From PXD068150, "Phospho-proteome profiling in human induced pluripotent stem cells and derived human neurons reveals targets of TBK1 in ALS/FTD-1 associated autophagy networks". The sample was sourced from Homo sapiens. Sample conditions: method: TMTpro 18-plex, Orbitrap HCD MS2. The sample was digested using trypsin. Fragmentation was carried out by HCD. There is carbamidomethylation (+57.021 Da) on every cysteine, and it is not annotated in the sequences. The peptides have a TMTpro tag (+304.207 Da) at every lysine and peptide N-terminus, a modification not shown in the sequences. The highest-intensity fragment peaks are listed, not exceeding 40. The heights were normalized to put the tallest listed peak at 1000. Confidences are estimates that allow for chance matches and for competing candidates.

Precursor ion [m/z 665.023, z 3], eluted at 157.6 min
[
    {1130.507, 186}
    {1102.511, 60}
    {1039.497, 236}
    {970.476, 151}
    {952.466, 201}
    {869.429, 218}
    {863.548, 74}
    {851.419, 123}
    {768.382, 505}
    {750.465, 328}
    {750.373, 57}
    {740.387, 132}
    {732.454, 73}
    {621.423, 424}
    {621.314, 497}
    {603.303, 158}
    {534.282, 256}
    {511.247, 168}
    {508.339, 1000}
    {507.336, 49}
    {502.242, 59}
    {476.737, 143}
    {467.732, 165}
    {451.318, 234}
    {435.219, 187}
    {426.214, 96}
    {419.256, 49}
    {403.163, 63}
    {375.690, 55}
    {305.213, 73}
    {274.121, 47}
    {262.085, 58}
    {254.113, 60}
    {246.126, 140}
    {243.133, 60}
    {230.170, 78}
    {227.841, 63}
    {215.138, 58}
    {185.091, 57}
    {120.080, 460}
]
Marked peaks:
120.080	immonium F
215.138	internal IE-CO
243.133	internal IE
246.126	internal CI-CO
262.085	internal TC
274.121	internal CI
305.213	tag ion
403.163	internal CIE
419.256	b1
451.318	y1
508.339	y2
534.282	b2
603.303	b3-H2O
621.314	b3
621.423	y3
732.454	y4-H2O
740.387	a4
750.373	b4-H2O
750.465	y4
768.382	b4
851.419	b5-H2O
863.548	y5
869.429	b5
952.466	b6-H2O
970.476	b6
1102.511	a7
1130.507	b7
Best match: NDSFTTCIELGK
Confidence: very high
Modified residues: only the fixed ones
Molecular formula: C74[13C]14H143N17[15N]4O28S
Share of listed intensity explained: 80%
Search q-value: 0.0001
Source protein: Spectrin beta chain, non-erythrocytic 1 (SPTBN1, Q01082)
Residues: 1964-1975